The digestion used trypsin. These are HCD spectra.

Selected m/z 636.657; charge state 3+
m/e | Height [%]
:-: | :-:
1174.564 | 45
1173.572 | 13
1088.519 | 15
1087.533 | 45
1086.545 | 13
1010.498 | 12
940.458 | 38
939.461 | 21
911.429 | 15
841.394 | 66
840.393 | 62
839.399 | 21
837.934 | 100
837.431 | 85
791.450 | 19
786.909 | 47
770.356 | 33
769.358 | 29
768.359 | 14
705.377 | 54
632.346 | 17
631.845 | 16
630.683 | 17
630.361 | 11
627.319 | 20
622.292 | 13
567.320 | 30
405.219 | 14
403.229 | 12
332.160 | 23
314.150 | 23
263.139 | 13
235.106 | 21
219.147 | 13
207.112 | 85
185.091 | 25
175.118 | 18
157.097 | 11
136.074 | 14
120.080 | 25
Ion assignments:
837.934: y13^2+ iso1
837.431: y13^2+
207.112: a2
705.377: y11^2+
786.909: y12^2+
567.320: y9^2+
120.080: imm. F
235.106: b2
791.450: y7
175.118: y1
632.346: y10^2+ iso1
631.845: y10^2+
136.074: imm. Y
Matches:
1. SFTYFEWRPTPAIHR - 0.99
Formula: C91H126N24O22; Monoisotopic mass: 1906.9479 Da; Explained intensity: 46%; Bond coverage: 7 of 14; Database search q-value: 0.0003; Measured neutral mass: 1906.949 Da; Order not shown by the fragments: S1-F2, W7-R8, P9-H14